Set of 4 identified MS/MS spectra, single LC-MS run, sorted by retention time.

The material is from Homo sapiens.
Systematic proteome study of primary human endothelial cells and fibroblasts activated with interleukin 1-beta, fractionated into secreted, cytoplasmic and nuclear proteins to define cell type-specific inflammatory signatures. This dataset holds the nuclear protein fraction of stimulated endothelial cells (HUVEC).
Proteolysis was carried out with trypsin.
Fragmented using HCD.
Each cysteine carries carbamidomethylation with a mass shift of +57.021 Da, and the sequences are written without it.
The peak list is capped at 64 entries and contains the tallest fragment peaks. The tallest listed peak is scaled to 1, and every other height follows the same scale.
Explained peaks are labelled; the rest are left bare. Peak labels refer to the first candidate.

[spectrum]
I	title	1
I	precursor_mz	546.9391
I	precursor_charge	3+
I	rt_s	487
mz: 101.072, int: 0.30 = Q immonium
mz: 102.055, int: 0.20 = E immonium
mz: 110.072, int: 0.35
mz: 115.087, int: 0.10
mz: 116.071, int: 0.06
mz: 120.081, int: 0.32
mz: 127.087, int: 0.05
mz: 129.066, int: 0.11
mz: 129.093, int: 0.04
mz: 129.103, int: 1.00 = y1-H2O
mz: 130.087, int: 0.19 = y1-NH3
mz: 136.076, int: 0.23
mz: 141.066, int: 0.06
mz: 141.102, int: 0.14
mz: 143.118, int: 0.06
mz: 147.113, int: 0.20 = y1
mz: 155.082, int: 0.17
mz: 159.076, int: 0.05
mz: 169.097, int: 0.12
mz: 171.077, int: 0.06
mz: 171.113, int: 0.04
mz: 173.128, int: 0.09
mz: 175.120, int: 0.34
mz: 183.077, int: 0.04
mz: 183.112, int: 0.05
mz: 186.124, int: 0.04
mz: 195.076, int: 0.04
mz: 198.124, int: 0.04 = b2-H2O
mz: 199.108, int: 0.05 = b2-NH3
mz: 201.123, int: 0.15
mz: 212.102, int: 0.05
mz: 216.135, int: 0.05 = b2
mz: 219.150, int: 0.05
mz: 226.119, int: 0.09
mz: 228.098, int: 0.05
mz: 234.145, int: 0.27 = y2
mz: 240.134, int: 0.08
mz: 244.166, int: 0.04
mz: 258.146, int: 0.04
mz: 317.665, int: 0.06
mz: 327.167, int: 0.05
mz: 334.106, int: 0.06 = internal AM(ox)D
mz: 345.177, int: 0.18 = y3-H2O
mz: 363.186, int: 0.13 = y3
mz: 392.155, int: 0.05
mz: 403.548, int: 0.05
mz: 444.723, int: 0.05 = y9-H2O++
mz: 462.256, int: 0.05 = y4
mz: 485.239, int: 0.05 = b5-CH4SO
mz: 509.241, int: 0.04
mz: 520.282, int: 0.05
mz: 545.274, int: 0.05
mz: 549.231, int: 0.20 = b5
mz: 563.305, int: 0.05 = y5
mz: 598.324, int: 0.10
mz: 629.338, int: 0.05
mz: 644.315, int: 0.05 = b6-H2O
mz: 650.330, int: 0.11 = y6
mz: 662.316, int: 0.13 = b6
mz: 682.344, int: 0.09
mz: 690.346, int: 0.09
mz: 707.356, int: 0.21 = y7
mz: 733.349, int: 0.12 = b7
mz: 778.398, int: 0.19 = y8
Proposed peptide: SKAM(ox)DLAQAGSTVESK (prob. 0.99)
Monoisotopic mass: 1637.7931 Da
Error: +1.5 ppm
Matched intensity: 51%

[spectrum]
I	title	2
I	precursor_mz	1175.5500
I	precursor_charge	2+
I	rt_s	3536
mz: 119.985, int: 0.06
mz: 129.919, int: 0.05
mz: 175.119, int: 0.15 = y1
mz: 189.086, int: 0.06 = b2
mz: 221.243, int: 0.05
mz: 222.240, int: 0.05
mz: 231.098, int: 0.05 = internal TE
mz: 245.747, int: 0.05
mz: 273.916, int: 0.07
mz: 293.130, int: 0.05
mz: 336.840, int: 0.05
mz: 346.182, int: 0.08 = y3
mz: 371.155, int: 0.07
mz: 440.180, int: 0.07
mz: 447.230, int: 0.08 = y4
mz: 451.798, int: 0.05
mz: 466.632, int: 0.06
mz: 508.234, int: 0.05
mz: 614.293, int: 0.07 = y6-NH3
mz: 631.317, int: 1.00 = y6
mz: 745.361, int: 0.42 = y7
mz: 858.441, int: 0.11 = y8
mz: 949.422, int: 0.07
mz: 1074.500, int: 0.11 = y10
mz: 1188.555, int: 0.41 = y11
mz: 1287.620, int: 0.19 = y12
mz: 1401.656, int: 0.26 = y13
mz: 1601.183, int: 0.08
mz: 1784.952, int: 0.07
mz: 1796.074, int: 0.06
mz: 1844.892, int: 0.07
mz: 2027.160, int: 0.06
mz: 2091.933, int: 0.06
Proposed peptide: STGTETGSNINVNSELNPSTGNR isolated at M+1 (prob. 0.85)
Monoisotopic mass: 2348.0840 Da
Matched intensity: 72%

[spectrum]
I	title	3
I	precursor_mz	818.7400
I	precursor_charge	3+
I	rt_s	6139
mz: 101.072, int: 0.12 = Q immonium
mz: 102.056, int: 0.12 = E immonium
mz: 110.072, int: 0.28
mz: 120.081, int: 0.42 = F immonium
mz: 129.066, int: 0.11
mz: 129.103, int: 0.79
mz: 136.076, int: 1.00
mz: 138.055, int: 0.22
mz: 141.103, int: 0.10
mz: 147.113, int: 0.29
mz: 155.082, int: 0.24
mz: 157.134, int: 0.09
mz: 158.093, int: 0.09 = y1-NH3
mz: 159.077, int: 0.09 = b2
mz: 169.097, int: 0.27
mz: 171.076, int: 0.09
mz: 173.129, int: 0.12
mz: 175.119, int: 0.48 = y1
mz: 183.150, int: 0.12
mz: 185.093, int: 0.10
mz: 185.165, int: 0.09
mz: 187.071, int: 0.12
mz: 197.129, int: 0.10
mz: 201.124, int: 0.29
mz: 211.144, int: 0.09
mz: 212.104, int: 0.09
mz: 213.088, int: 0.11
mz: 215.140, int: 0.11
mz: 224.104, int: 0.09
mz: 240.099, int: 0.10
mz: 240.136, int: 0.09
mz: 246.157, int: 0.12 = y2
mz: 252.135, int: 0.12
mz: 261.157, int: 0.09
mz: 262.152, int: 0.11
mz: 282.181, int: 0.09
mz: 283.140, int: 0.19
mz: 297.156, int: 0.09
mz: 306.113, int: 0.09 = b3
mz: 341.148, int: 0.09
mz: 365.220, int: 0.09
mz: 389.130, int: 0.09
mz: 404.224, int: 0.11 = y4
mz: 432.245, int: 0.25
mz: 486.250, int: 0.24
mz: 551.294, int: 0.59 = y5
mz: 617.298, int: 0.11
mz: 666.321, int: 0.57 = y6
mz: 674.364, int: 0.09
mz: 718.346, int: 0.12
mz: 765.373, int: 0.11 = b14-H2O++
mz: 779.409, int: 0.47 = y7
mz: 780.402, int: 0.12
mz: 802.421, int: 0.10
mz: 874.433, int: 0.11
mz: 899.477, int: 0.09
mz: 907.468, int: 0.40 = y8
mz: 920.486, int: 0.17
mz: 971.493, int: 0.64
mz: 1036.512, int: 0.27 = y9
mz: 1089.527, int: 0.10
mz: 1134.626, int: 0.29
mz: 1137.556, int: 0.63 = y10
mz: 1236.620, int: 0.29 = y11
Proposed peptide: ASM(ox)IDKAKEDIVTEQIDFSAAR (prob. 0.90)
Monoisotopic mass: 2453.2108 Da
Error: -5.1 ppm
Matched intensity: 37%

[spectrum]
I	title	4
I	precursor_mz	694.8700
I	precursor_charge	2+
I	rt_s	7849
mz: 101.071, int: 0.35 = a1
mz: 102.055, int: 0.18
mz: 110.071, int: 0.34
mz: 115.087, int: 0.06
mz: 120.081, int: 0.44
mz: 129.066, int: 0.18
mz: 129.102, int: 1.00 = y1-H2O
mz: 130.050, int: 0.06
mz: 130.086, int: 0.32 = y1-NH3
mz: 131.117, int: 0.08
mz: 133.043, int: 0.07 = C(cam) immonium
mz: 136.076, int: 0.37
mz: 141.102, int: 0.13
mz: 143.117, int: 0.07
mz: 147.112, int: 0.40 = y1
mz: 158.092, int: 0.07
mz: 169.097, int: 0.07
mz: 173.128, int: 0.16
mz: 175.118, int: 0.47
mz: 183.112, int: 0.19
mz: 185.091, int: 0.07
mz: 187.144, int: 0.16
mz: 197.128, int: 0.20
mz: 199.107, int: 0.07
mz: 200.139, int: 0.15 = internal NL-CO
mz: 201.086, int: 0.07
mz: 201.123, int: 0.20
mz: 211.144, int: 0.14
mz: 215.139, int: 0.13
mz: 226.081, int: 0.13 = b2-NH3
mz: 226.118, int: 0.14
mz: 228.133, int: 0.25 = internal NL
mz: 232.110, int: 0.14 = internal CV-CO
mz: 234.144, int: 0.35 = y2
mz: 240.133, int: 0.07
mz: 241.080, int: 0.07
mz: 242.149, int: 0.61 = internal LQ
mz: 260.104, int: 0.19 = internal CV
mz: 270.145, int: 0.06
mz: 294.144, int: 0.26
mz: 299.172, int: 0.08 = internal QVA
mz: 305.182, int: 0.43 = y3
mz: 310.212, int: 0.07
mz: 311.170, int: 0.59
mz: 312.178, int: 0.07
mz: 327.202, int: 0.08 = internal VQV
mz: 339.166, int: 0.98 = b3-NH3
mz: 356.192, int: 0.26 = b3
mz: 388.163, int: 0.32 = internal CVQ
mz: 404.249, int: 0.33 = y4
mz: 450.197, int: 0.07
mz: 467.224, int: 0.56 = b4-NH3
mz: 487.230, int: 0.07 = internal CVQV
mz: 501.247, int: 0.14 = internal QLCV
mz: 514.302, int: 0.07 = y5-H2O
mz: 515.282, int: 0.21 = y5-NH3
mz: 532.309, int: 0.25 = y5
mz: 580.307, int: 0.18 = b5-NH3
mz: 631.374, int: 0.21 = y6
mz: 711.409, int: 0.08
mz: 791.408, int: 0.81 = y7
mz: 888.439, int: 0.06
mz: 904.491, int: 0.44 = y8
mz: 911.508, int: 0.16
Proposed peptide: QNLQLCVQVASK isolated at M+1 (prob. 0.85)
Monoisotopic mass: 1386.7289 Da
Matched intensity: 62%